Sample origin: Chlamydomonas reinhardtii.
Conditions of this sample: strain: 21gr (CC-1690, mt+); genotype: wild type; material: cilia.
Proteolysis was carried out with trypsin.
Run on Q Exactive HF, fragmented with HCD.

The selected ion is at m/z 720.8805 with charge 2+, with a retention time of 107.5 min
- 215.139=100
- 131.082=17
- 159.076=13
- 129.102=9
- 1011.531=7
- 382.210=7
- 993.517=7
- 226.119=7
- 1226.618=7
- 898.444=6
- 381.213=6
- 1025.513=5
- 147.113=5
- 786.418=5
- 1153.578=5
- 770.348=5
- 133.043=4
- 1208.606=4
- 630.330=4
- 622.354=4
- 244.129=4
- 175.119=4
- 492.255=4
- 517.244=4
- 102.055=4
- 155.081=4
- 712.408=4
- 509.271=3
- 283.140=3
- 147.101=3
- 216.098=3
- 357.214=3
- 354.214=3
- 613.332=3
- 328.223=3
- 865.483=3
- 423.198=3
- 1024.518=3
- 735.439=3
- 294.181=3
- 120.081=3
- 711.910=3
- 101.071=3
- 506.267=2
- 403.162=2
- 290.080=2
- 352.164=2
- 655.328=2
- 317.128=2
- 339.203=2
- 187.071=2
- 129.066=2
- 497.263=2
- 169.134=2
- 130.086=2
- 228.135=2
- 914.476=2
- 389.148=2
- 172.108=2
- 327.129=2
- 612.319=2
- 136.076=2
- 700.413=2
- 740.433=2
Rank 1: AGSPGAGVC(+57.02)IDKLPV, probability 90%
Modifications: carbamidomethylation on C9
Formula: C62H105N17O20S
Theoretical neutral mass: 1439.7443 Da
Mass error: +1.5 ppm
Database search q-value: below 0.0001
Precursor neutral mass: 1439.746 Da
Residues whose order the peaks leave open: A1-G2, P4-K12, P14-V15
Fragment assignments:
215.139: y2
328.223: y3
613.332: y12(2+)
129.066: b2
216.098: b3
1226.618: b13
352.164: b5-H2O
423.198: b6-H2O
1208.606: b13-H2O
101.071: a2
226.119: internal PGA
228.135: internal AGV
283.140: internal PGAG
317.128: internal GVC(+57.02)
357.214: internal IDK
382.210: internal PGAGV
389.148: internal C(+57.02)ID
517.244: internal C(+57.02)IDK
133.043: imm. C(cam)
Further peaks fit a co-eluting peptide: SAEGAC(+57.02)ELLQSFK, 2+, precursor 720.35. Ions: y1 147.113, b2 159.076, y2 294.181, y3 381.213, y4 509.271, y5 622.354, y6 735.439, y8 1024.518